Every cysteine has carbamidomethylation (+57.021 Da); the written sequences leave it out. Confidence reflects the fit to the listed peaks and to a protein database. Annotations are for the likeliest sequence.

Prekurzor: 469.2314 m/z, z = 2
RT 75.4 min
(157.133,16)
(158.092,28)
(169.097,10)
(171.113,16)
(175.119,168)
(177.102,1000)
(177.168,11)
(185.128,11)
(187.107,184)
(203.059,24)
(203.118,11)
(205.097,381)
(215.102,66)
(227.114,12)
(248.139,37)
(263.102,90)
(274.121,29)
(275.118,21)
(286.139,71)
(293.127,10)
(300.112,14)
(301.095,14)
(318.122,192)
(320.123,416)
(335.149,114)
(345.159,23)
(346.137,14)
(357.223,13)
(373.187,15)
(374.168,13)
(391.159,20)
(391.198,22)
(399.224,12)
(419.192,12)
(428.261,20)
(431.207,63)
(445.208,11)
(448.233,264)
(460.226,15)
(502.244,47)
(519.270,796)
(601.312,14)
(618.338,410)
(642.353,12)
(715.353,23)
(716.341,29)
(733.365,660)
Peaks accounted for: 175.119 [y1 +R] | 335.149 [y2 +C] | 448.233 [y3 +L] | 519.270 [y4 +A] | 618.338 [y5 +V] | 733.365 [y6 +D] | 205.097 [b2 +GF] | 320.123 [b3 +D] | 419.192 [b4 +V] | 158.092 [y1-NH3] | 318.122 [y2-NH3] | 431.207 [y3-NH3] | 502.244 [y4-NH3] | 601.312 [y5-NH3] | 715.353 [y6-H2O] | 716.341 [y6-NH3] | 177.102 [a2] | 391.198 [a4] | 460.226 [precursor-H2O^2] | 157.133 [AL-CO internal] | 171.113 [VA internal] | 185.128 [AL internal] | 187.107 [DV-CO internal] | 215.102 [DV internal] | 263.102 [FD internal] | 274.121 [LC internal] | 286.139 [DVA internal] | 345.159 [ALC internal] | 399.224 [DVAL internal]
Possible peptides:
#1 GFDVALCR | 99%
PTMs: only the fixed ones | Monoisotopic mass: 936.4487 Da | Precursor error: -0.5 ppm | Matched intensity: 95% | Bond coverage: 6 of 7 | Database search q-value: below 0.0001 | Source protein: Glutamate/glutamine/aspartate/asparagine ABC transporter, periplasmic substrate-binding protein (SPO0519, Q5LW24) | Position in protein: 98-105 | Protein's organism: Ruegeria pomeroyi | Residues the ladder does not order: G1-F2

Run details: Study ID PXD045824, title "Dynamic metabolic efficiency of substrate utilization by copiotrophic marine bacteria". Organisms in this study: Alteromonas macleodii and Ruegeria pomeroyi DSS-3. Conditions of this sample: strain: DSS-3; material: cells; medium: acetate. Digestion enzyme: trypsin. Spectrometer: Orbitrap Fusion.